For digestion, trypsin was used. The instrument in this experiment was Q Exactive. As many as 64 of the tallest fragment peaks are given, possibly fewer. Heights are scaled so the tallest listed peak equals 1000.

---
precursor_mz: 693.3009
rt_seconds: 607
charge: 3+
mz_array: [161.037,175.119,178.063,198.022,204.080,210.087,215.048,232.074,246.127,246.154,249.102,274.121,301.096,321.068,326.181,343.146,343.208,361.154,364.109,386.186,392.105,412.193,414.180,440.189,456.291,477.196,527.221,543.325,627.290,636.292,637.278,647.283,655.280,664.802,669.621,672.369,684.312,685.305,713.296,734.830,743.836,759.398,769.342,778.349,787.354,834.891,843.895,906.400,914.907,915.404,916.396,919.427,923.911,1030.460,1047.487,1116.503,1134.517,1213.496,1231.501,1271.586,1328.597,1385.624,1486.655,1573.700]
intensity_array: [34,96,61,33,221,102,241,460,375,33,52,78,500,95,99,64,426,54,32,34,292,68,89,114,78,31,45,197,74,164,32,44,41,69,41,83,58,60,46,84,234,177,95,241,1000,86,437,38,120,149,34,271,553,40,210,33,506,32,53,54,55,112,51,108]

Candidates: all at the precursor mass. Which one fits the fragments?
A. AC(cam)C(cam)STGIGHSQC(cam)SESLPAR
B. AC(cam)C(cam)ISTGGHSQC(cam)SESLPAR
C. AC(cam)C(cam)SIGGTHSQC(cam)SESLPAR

Candidate B: AC(cam)C(cam)ISTGGHSQC(cam)SESLPAR.

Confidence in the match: 99%
Explained peaks:
y1 +R 175.119
y2 +A 246.154
y3 +P 343.208
y4 +L 456.291
y5 +S 543.325
y6 +E 672.369
y7 +S 759.398
y8 +C(cam) 919.427
y9 +Q 1047.487
y10 +S 1134.517
y11 +H 1271.586
y11(2+) 636.292
y12 +G 1328.597
y12(2+) 664.802
y13 +G 1385.624
y14 +T 1486.655
y14(2+) 743.836
y15 +S 1573.700
y15(2+) 787.354
y16(2+) +I 843.895
y17(2+) +C(cam) 923.911
y18(3+) +C(cam) 669.621
b2 +AC(cam) 232.074
b3 +C(cam) 392.105
y3-NH3 326.181
y9-NH3 1030.460
y10-H2O 1116.503
y11-H2O(2+) 627.290
y13-H2O(2+) 684.312
y14-H2O(2+) 734.830
y15-H2O(2+) 778.349
y16-H2O(2+) 834.891
y17-H2O(2+) 914.907
y17-NH3(2+) 915.404
a2 204.080
a3 364.109
internal-C(cam)I-CO 246.127
internal-C(cam)I 274.121
internal-C(cam)C(cam) 321.068
internal-C(cam)IS-H2O 343.146
internal-C(cam)IS 361.154